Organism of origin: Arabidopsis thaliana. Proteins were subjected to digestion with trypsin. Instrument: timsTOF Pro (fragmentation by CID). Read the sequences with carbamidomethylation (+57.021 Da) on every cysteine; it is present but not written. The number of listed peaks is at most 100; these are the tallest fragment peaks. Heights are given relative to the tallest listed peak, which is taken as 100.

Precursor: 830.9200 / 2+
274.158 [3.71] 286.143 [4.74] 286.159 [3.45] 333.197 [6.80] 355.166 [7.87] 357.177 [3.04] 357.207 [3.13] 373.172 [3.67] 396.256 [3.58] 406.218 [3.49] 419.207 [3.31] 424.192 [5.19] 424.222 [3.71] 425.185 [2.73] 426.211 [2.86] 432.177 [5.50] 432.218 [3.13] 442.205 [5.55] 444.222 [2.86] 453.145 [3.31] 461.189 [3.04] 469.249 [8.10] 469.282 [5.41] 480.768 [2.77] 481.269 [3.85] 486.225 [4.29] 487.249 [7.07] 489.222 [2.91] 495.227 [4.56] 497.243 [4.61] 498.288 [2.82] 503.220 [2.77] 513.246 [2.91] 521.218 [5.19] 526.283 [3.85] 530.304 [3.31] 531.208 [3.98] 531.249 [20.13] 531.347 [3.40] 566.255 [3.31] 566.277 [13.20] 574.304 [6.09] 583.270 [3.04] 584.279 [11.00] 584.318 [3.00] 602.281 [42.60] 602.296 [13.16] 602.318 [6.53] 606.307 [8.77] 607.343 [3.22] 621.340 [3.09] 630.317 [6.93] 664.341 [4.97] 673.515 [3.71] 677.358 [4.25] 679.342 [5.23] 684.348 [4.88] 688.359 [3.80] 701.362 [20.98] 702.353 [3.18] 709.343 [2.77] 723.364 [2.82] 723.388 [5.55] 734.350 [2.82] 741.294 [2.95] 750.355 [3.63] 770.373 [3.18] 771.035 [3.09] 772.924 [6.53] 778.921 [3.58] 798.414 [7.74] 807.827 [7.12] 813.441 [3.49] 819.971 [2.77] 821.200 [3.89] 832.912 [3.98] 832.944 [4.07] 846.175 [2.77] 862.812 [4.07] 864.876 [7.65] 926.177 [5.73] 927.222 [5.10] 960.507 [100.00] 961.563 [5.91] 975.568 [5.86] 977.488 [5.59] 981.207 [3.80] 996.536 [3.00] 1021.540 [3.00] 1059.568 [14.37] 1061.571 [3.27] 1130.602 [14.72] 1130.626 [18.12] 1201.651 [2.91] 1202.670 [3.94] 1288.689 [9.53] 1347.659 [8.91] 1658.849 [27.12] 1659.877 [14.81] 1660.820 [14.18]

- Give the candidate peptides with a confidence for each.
  DVASSAAVPSVASWWK - 0.99

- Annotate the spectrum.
  - 333.197: y2
- 606.307: y4
- 677.358: y5
- 960.507: y8
- 1059.568: y9
- 1130.602: y10
- 1201.651: y11
- 1288.689: y12
- 688.359: y13^2
- 286.143: b3
- 373.172: b4
- 531.249: b6
- 602.281: b7
- 701.362: b8
- 798.414: b9
- 679.342: y13-H2O^2
- 355.166: b4-H2O
- 442.205: b5-H2O
- 513.246: b6-H2O
- 584.279: b7-H2O

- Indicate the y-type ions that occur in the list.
  y2, y4, y5, y8, y9, y10, y11, y12 and y13.